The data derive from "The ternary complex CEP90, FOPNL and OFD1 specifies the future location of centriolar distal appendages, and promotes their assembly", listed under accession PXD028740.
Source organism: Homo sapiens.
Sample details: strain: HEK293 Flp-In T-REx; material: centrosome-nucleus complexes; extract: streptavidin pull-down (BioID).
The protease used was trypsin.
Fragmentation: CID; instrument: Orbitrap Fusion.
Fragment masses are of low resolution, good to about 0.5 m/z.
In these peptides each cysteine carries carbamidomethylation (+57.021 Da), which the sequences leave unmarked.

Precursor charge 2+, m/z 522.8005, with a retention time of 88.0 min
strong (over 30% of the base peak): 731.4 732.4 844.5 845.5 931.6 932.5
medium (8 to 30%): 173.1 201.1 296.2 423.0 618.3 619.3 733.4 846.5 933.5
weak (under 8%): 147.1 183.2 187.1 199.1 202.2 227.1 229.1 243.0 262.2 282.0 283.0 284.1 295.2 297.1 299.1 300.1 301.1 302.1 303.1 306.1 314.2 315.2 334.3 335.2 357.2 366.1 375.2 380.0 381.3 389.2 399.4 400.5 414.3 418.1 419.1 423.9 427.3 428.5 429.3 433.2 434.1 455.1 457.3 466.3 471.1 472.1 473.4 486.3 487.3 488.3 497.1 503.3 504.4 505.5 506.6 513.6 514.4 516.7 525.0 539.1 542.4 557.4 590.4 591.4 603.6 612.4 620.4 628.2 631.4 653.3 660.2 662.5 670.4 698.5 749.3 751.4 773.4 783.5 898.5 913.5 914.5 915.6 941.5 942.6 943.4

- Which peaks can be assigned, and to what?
  173.1	a2
201.1	b2
262.2	y2
296.2	b3-H2O
314.2	b3
375.2	y3
399.4	a4
423.0	y7++
427.3	b4
486.3	y4-NH3
503.3	y4
504.4	y4 M+1
618.3	y5
653.3	b6-NH3
670.4	b6
731.4	y6
844.5	y7
913.5	y8-H2O
914.5	y8-NH3
915.6	y8-NH3 M+1
931.6	y8

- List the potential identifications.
  ISLLDQLDK
Probability: 99%

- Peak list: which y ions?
  y2, y3, y4, y5, y6, y7 and y8.